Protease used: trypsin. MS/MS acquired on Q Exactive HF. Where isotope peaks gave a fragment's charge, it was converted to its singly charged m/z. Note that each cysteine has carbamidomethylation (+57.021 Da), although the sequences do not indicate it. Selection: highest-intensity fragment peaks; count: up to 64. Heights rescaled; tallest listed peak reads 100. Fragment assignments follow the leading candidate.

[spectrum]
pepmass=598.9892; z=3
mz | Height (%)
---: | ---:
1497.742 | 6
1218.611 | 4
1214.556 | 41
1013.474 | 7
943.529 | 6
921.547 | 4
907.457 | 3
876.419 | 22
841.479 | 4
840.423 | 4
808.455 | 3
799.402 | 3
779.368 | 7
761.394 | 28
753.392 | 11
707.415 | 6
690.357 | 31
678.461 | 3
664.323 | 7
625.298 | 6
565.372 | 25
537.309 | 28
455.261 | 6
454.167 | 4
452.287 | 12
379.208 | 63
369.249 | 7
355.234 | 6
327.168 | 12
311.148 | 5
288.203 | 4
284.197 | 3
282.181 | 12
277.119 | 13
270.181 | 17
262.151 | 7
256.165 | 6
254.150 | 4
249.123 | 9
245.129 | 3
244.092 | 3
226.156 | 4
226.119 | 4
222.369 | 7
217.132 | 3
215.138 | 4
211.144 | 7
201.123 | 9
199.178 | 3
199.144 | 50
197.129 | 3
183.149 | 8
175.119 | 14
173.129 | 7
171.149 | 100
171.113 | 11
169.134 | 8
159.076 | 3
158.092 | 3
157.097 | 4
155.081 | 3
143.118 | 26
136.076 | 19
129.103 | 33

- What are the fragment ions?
  175.119: y1
379.208: y3
690.357: y6
761.394: y7
876.419: y8
1013.474: y9
1214.556: y12
664.323: y13^2
1497.742: y15
199.144: b2
355.234: b4
158.092: y1-NH3
171.149: a2
129.103: int VG-CO
143.118: int GL-CO
157.097: int VG
169.134: int PV-CO
171.113: int GL
197.129: int PV
256.165: int VVG
270.181: int VGL
284.197: int GLL
369.249: int VVGL

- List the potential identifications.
  VVVGLLGGSHDAPVDGFR
Est. probability: 99%

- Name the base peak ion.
  m/z 171.149 is assigned as a2, that is, the first 2 residues (VV), charge 1+, minus CO.

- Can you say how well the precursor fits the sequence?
  The error is +1.9 ppm, given a calculated m/z of 598.9881.

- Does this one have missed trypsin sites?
  No missed sites.

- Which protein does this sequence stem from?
  Gelsolin-like domain-containing protein (BJF96_g3894, A0A2J8EX87), residues 261 to 278.